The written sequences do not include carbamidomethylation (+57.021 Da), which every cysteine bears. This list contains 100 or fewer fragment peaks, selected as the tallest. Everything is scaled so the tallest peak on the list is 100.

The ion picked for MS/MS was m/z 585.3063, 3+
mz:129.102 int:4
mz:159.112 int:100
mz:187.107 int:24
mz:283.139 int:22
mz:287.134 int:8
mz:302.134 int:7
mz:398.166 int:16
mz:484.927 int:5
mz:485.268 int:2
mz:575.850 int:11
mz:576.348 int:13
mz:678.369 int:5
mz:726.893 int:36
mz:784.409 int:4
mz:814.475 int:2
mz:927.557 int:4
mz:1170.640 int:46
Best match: SVDPGQPATLELNREK
ID confidence: fairly confident
Modified residues: none; Mass error: -2.0 ppm; Bonds covered: 4 of 15; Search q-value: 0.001; Protein match: ATP-binding protein (PP_3988, Q88FU4); Protein's organism: Pseudomonas putida; Measured neutral mass: 1752.897 Da; Stretches of unproven order: S1-V2, G5-Q6, P7-K16
Ion assignments: 129.102 y1-H2O | 159.112 a2 | 187.107 b2 | 283.139 int(PGQ) | 302.134 b3 | 398.166 int(DPGQ) | 484.927 y13^3 | 678.369 y12^2 | 726.893 y13^2 | 784.409 y14^2 | 1170.640 y10

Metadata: The sample was sourced from Pseudomonas putida KT2440. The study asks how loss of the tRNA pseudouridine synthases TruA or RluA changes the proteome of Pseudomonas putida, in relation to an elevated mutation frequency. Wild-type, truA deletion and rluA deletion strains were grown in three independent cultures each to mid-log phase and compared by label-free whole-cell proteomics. Sample details: strain: PaW85 (KT2440 isogenic); material: whole cells; genotype: wild type; medium: M9 glucose + casamino acids; time: mid-log phase. The protease used was trypsin. Source instrument: LTQ Orbitrap XL.